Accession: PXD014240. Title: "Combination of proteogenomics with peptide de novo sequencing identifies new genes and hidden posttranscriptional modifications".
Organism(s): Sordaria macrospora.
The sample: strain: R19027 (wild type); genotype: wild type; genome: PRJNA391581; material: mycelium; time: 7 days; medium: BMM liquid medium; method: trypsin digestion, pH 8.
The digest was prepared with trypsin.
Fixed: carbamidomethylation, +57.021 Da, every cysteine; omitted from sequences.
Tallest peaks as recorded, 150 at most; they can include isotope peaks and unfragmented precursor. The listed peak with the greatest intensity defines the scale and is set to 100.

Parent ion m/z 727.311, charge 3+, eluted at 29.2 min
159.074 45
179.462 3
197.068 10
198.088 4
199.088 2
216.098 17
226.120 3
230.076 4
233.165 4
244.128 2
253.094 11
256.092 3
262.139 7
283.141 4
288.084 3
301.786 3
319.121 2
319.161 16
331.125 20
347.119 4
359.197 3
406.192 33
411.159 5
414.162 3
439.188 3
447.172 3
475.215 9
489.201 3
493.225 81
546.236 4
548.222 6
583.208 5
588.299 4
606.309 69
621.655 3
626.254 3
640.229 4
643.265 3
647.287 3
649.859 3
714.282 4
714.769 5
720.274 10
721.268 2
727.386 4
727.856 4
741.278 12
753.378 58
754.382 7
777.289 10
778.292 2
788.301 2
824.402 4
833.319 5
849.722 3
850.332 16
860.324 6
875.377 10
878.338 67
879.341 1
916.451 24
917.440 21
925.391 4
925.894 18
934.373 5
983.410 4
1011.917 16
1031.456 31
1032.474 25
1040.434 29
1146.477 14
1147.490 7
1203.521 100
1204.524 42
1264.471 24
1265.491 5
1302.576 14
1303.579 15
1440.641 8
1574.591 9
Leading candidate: TGGDTGHDHVGDDYFLSSGDK
Match probability: 99%
Explained intensity: 74% | Backbone bonds with an ion: 17 of 20 | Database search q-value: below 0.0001 | Measured neutral mass: 2178.911 Da
Fragment assignments: 262.139: y2; 319.161: y3; 406.192: y4; 493.225: y5; 606.309: y6; 753.378: y7; 916.451: y8; 1031.456: y9; 1146.477: y10; 1203.521: y11; 1302.576: y12; 925.391: y17^2+; 159.074: b2; 216.098: b3; 331.125: b4; 489.201: b6; 626.254: b7; 741.278: b8; 878.338: b9; 1264.471: b13; 714.282: b14^2+; 1574.591: b15; 244.128: y2-18; 475.215: y5-18; 588.299: y6-18; 198.088: b3-18; 414.162: b5-18; 860.324: b9-18; 230.076: GGD internal; 253.094: HD internal; 288.084: GDD internal; 347.119: SSGD internal; 411.159: DTGH internal; 447.172: GHDH internal; 754.382: y7 isotope; 879.341: b9 isotope; 1147.490: y10 isotope; 1204.524: y11 isotope; 1303.579: y12 isotope